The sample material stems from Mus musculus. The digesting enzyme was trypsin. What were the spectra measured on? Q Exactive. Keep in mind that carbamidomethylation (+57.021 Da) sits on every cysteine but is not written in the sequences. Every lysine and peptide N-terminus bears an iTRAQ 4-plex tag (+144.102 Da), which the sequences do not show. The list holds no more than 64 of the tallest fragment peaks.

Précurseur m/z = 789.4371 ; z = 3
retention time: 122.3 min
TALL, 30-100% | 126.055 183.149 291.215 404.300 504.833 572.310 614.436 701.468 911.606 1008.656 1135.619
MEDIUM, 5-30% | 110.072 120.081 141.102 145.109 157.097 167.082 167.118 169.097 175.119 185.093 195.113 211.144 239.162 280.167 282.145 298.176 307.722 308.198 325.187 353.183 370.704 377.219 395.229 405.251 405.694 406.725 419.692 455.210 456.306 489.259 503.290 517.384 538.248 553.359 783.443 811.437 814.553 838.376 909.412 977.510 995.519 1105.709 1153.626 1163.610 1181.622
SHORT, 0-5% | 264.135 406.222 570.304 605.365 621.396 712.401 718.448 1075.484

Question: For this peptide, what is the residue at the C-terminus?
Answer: The residue is lysine (K).

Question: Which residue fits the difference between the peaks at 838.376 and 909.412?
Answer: They sit 71.036 apart, and that matches alanine (A) (residue mass 71.037).

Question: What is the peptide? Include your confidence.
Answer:
1) RMAS[+79.9663]PAAPSPAPPPISPIIK (confident)

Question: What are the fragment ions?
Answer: {"141.10": "int(PA-CO)", "145.11": "tag ion", "157.10": "int(PS-CO)", "167.08": "int(PS-H2O)", "167.12": "int(PP-CO)", "169.10": "int(PA)", "183.15": "int(PI-CO)", "185.09": "int(PS)", "195.11": "int(PP)", "211.14": "int(PI)", "264.14": "int(PSP-H2O)", "280.17": "int(PIS-H2O)", "282.15": "int(PSP)", "291.22": "y1", "298.18": "int(PIS)", "307.72": "y4++", "308.20": "int(PPI)", "353.18": "int(APSP)", "370.70": "b6-H3PO4++", "395.23": "int(PPIS)", "404.30": "y2", "405.25": "int(PPPI)", "406.22": "b7-H3PO4++", "419.69": "b6++", "455.21": "b7++", "456.31": "y7++", "503.29": "b3", "504.83": "y8++", "517.38": "y3", "538.25": "b9-H2O++", "553.36": "y9++", "572.31": "b4-H3PO4", "605.37": "int(PPISPI)", "614.44": "y4", "621.40": "int(PISPII)", "701.47": "y5", "811.44": "b7-H3PO4", "814.55": "y6", "838.38": "b6", "909.41": "b7", "911.61": "y7", "995.52": "b9-H3PO4", "1008.66": "y8", "1075.48": "b9-H2O", "1105.71": "y9", "1163.61": "b11-H3PO4"}

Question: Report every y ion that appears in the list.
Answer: y1, y2, y3, y4, y5, y6, y7, y8 and y9.

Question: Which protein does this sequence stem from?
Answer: Cdc42 effector protein 1 (Cdc42ep1, Q91W92), residues 98 to 117.

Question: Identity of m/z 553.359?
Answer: The ion observed at m/z 553.359 is y9++. It represents the last 9 residues (PPPISPIIK), charge 2+.

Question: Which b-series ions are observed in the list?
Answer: b3, b6 and b7.